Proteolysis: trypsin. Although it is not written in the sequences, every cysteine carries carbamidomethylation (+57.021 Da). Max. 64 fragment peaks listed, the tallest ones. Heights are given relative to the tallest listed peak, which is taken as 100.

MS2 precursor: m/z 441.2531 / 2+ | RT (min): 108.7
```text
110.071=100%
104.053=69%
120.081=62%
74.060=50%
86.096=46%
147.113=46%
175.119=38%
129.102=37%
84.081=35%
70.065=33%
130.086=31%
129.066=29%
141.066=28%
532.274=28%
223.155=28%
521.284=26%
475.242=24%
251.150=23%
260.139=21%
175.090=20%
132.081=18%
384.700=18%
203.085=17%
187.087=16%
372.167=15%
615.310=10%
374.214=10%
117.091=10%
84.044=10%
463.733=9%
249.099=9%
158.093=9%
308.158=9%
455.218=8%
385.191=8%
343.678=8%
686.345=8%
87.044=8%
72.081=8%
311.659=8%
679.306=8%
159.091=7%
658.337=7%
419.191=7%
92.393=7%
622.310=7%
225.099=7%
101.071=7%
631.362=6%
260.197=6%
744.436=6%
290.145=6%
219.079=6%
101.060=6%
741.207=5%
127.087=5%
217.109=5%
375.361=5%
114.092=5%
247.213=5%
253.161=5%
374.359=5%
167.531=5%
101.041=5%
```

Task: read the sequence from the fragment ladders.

The precursor's neutral mass is 880.492 Da, given m/z 441.2531 and charge 2+.

y series, C-terminal residue first, counted from water plus a proton (19.018):
y1 147.113: +128.095 = K
y2 260.197: +113.084 = L/I
y? 631.362: +371.165 = an open gap
y? 744.436: +113.074 = L/I
From the last y ion to the whole peptide (MH+): 137.06 = H

b ladder as read from the N-terminus, with a proton (1.007) as the base:
b2 251.150: +250.143 = a gap consistent with H + L/I
b4 475.242: +224.092 = a gap consistent with H + S
b5 622.310: +147.068 = F
(MH+ - H2O) less the final b ion: 241.18 = a gap consistent with K + L/I

Putting the steps together: HL<gap 224.092>FLK. This is not a full sequence. Mass does not tell L from I, so L stands for either.

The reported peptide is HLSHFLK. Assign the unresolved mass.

Gap 224.092 -> SH (224.091)
Calculated mass 880.492 Da; observed 880.492 Da.

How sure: fairly high
Annotation: imm K-NH3 at 84.08 | imm L/I at 86.10 | imm H at 110.07 | imm F at 120.08 | y1-H2O at 129.10 | y1-NH3 at 130.09 | y1 at 147.11 | a2 at 223.16 | b2 at 251.15 | y2 at 260.20 | b5 2+ at 311.66 | internal SHF at 372.17 | b4 at 475.24 | b5 at 622.31 | y5 at 631.36 | y6 at 744.44